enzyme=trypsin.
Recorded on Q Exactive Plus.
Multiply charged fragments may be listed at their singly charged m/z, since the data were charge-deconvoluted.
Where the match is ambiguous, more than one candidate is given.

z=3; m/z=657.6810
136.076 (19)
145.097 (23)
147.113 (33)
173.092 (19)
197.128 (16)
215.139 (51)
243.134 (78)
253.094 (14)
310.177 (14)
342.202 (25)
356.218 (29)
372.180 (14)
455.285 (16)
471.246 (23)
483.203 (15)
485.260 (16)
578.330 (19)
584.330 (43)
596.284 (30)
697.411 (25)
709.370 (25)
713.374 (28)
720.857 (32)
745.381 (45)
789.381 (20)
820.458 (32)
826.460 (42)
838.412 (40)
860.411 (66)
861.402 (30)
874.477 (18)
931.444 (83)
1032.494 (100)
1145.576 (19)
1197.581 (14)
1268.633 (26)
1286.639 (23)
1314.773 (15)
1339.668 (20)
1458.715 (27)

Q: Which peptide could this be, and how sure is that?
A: IELVELEITADNNEQIK (confident)

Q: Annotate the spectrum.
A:
  1032.49 y9
  931.44 y8
  243.13 b2
  860.41 y7
  215.14 a2
  745.38 y6
  584.33 b5
  826.46 b7
  147.11 y1
  356.22 b3
  697.41 b6
  342.20 int(ELV)
  471.25 int(ELVE)
  145.10 int(TA-CO)
  173.09 int(TA)
  1145.58 y10
  485.26 int(ELEI)
  455.29 b4

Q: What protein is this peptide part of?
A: Protein involved in polysaccharide export, contains SLBB domain of the beta-grasp fold (SAMN05444388_103343, A0A1M5L632), residues 553 to 569; it is shared, with other genes numbering 1.

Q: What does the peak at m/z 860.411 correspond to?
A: m/z 860.411 corresponds to y7, i.e. the last 7 residues (DNNEQIK), charge 1+.

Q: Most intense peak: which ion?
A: m/z 1032.494 represents y9, namely the last 9 residues (TADNNEQIK), charge 1+.